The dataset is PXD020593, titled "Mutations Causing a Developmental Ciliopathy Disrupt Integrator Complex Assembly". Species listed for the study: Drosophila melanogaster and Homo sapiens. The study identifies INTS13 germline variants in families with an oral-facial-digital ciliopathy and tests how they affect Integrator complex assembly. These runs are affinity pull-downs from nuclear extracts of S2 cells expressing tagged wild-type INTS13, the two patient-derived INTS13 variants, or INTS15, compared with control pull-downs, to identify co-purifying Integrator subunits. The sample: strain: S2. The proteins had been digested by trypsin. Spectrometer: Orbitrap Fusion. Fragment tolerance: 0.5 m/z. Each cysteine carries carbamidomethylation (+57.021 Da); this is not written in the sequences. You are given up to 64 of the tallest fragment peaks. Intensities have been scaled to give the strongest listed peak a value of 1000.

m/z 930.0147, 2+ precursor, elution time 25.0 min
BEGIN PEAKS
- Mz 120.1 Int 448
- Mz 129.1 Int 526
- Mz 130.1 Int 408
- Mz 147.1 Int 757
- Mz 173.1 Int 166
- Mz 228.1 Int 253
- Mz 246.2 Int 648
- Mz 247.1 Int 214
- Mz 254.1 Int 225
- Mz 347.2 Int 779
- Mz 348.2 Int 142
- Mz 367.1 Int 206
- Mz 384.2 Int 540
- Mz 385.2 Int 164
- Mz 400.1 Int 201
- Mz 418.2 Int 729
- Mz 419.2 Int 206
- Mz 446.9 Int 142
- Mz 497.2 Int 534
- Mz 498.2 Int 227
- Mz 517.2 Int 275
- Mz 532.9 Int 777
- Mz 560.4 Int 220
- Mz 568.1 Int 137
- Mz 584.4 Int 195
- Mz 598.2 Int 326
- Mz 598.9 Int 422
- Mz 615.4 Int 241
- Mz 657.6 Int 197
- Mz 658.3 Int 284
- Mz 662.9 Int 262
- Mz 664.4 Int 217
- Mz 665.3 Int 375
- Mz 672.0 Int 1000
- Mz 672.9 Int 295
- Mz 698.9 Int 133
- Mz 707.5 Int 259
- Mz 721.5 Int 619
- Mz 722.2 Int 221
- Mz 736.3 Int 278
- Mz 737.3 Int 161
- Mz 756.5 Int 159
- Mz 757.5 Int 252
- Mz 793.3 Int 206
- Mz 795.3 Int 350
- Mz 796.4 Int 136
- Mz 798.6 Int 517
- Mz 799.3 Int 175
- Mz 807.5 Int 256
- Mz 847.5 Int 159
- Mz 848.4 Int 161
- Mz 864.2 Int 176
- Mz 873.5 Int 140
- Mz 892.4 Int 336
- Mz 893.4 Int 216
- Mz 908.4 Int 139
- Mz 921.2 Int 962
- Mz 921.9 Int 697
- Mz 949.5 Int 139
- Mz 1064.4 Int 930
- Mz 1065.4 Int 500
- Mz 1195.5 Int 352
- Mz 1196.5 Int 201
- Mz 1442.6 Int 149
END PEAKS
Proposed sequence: LNRLPAAGVGDMFVATVK
Est. probability: 99%
Modified residues: none
Formula: C83H139N23O23S
Calculated mass: 1858.0135 Da
Precursor error: +0.7 ppm
Explained intensity: 72%
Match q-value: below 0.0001
Observed mass: 1858.015 Da
Order not fixed by the main ion series: P5-A6
Interpreted peaks:
mz,ion
672.0,b13++
921.2,parent-H2O++
1064.4,b11
347.2,y3
532.9,b11++
147.1,y1
418.2,y4
921.9,parent-NH3++
246.2,y2
721.5,b14++
384.2,b3
497.2,b4
129.1,y1-H2O
1065.4,b11 isotope
120.1,imm. F
665.3,b6
1195.5,b12
795.3,y7
892.4,b9
598.2,y12++ or b12++
736.3,b7
517.2,y5
807.5,b16++ or y16-H2O++
228.1,b2
498.2,b4 isotope
664.4,y6
793.3,b8
367.1,b3-NH3
419.2,y4 isotope
400.1,y4-H2O
1196.5,b12 isotope
385.2,b3 isotope
737.3,b7 isotope
446.9,b9++
873.5,y17++
949.5,b10
796.4,y7 isotope